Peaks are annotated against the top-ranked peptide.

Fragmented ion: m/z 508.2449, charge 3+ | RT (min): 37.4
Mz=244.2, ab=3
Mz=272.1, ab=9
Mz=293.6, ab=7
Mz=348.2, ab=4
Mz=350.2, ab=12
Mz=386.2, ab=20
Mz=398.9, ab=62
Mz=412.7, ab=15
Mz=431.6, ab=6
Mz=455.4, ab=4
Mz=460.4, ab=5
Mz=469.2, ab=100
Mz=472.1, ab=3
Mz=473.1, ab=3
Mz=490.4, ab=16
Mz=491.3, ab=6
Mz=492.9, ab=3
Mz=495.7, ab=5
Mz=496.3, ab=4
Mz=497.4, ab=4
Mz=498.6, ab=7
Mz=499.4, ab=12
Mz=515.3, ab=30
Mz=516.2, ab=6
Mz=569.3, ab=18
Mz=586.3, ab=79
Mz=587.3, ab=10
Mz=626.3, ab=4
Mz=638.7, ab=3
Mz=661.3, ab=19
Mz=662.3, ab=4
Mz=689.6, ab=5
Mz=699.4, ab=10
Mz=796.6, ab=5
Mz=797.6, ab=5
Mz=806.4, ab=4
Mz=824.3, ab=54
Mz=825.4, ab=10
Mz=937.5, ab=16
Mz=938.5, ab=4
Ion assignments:
* 272.1 = y2
* 386.2 = y3
* 515.3 = y4
* 586.3 = y5
* 699.4 = y6
* 350.2 = y6++
* 348.2 = b3
* 661.3 = b6
* 824.3 = b7
* 412.7 = b7++
* 937.5 = b8
* 469.2 = b8++
* 626.3 = b11++
* 806.4 = b7-H2O
* 460.4 = b8-H2O++
* 569.3 = b10++ or y5-NH3
* 516.2 = y4 isotope
* 587.3 = y5 isotope
* 662.3 = b6 isotope
* 825.4 = b7 isotope
* 938.5 = b8 isotope
Call: M(ox)VTPSEYLAENPR
Assignment confidence: 99%
Alternative assignments: none close
Theoretical neutral mass: 1521.7133 Da
Precursor error: -0.3 ppm
Explained intensity: 72%
Bonds covered: 7 of 12
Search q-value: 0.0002
Neutral mass: 1521.713 Da
Order taken from the database: M1-T3, P4-E6, P12-R13

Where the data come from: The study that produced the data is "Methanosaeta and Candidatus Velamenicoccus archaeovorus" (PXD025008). The protein sample was treated with trypsin for digestion. Setup: LTQ Orbitrap Velos, CID. The fragment scans are low resolution (about ±0.5 m/z).